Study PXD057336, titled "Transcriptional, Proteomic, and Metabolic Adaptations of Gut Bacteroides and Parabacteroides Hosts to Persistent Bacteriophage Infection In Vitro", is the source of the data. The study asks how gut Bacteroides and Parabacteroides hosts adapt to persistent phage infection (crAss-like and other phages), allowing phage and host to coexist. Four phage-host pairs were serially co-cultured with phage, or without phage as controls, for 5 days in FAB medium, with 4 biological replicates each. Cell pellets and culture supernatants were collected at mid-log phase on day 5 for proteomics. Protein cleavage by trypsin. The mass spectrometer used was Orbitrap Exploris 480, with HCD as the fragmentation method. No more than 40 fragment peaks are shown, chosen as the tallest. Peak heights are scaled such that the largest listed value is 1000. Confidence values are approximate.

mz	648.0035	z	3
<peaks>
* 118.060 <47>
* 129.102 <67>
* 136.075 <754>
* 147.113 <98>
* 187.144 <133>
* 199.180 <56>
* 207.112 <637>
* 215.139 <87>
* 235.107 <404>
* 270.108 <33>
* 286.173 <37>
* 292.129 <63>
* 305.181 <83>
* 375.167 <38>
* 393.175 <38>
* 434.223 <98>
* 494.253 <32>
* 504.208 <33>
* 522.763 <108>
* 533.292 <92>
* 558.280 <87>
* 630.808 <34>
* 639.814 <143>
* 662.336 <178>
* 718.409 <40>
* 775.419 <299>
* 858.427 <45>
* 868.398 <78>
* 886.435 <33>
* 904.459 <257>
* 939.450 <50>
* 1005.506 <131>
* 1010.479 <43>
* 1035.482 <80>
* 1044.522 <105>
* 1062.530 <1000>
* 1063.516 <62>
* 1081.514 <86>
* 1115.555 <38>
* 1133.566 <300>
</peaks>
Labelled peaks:
147.113,y1+
718.409,y7+
858.427,y17++
129.102,y1-H2O+
199.180,a2+
Best match: IITC(+57.02)HIGN(+0.98)GGSITAVKDGK
Reliability: low, 40%
Not ruled out: something else [low, 60%]
Observed mass: 1940.989 Da